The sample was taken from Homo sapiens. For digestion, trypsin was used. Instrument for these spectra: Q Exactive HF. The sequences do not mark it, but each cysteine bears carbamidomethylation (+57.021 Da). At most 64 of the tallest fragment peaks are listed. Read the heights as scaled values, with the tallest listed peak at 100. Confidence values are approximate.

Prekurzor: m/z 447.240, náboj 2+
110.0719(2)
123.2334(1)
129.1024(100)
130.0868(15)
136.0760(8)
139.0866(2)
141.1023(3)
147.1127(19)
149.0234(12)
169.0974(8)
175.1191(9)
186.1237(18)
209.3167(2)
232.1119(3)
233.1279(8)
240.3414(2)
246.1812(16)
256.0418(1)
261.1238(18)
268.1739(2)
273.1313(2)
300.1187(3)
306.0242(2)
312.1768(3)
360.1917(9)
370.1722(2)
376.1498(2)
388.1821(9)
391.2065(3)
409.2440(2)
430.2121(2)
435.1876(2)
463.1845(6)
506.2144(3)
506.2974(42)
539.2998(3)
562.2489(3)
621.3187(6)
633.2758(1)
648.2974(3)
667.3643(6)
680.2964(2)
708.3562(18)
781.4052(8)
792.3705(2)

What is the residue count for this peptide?
8 residues.

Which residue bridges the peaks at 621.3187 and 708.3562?
With a residue mass of 87.0320, serine (S) matches the gap of 87.0375.

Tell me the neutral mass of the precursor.
By the relation M = (m/z − 1.00728) × 2, M is 892.465 Da.

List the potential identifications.
GKSDPYVK
Chance of being right: 0.99

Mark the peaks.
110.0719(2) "?"
123.2334(1) "?"
129.1024(100) "y1-H2O"
130.0868(15) "y1-NH3"
136.0760(8) "Y immonium"
139.0866(2) "?"
141.1023(3) "?"
147.1127(19) "y1"
149.0234(12) "?"
169.0974(8) "b2-NH3"
175.1191(9) "?"
186.1237(18) "b2"
209.3167(2) "?"
232.1119(3) "?"
233.1279(8) "PY-CO internal"
240.3414(2) "?"
246.1812(16) "y2"
256.0418(1) "?"
261.1238(18) "PY internal"
268.1739(2) "?"
273.1313(2) "?"
300.1187(3) "SDP internal"
306.0242(2) "?"
312.1768(3) "?"
360.1917(9) "PYV internal"
370.1722(2) "b4-H2O"
376.1498(2) "DPY internal"
388.1821(9) "b4"
391.2065(3) "?"
409.2440(2) "y3"
430.2121(2) "?"
435.1876(2) "?"
463.1845(6) "SDPY internal"
506.2144(3) "?"
506.2974(42) "y4"
539.2998(3) "?"
562.2489(3) "?"
621.3187(6) "y5"
633.2758(1) "?"
648.2974(3) "b6"
667.3643(6) "?"
680.2964(2) "?"
708.3562(18) "y6"
781.4052(8) "?"
792.3705(2) "?"

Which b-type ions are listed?
b2, b4 and b6.

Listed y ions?
y1, y2, y3, y4, y5 and y6.